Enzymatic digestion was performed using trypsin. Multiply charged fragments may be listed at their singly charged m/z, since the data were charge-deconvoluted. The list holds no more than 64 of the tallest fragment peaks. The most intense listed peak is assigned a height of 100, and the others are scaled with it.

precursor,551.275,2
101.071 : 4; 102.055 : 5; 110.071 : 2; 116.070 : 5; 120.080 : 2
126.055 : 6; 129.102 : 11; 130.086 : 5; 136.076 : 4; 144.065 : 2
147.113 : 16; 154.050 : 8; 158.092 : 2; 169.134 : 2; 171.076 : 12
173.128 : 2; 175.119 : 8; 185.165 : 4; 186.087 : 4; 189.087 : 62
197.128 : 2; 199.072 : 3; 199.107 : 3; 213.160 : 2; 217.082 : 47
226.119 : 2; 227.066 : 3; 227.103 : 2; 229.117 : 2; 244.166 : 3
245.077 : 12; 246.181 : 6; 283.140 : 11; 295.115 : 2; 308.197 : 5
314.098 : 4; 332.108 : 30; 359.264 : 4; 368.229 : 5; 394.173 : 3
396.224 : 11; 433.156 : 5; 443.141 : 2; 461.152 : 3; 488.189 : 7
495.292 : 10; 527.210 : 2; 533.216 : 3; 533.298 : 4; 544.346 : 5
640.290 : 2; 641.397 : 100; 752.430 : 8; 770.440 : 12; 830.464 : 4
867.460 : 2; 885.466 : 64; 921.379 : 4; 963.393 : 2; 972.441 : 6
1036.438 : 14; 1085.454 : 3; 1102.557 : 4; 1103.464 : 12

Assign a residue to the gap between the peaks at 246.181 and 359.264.
Subtraction gives 113.083, which matches the residue mass of leucine or isoleucine (L/I) (113.084).

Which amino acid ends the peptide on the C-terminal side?
K, lysine.

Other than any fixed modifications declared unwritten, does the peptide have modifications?
The answer is no.

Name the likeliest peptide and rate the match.
1. SEDEPGQIVK (prob. 99%)

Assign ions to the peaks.
y1	147.113
y2	246.181
y3	359.264
y5	544.346
y6	641.397
y7	770.440
y8	885.466
b2	217.082
b3	332.108
b4	461.152
y1-H2O	129.102
y1-NH3	130.086
y7-H2O	752.430
y8-H2O	867.460
b2-H2O	199.072
b3-H2O	314.098
b4-H2O	443.141
a2	189.087
a4	433.156
internal GQ-CO	158.092
internal IV-CO	185.165
internal GQ	186.087
internal EP-CO	199.107
internal IV	213.160
internal ED-H2O	227.066
internal EP	227.103
internal ED	245.077
internal PGQ	283.140
internal PGQI	396.224
internal PGQIV	495.292
Q immonium	101.071
E immonium	102.055

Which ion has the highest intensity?
What appears at m/z 641.397 is y6, namely the last 6 residues (PGQIVK), charge 1+.